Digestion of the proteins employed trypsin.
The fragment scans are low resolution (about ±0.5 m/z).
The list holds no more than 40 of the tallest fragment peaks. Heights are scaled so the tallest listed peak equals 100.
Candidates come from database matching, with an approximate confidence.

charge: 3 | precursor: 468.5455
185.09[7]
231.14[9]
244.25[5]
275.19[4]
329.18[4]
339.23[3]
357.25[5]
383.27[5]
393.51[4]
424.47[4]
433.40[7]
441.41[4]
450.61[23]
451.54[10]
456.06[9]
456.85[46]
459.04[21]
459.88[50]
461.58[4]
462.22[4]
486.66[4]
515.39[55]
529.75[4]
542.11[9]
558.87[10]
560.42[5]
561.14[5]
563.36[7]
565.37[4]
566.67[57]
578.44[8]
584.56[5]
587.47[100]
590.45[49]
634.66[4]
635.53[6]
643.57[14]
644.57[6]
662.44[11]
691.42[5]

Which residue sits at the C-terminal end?
Lysine (K).

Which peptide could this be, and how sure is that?
DDGSGC[Carbamidomethyl]VQTTVHK
Confidence: high, 99%
Alternatives: none found

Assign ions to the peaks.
{"y3 +VHK": 383.27, "y9(2+)": 515.39, "y10(2+) +S": 558.87, "y11(2+) +G": 587.47, "b2 +DD": 231.14, "b7": 691.42, "y11-H2O(2+)": 578.44}

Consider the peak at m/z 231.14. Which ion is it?
The ion observed at m/z 231.14 is b2. It represents the first 2 residues (DD), charge 1+.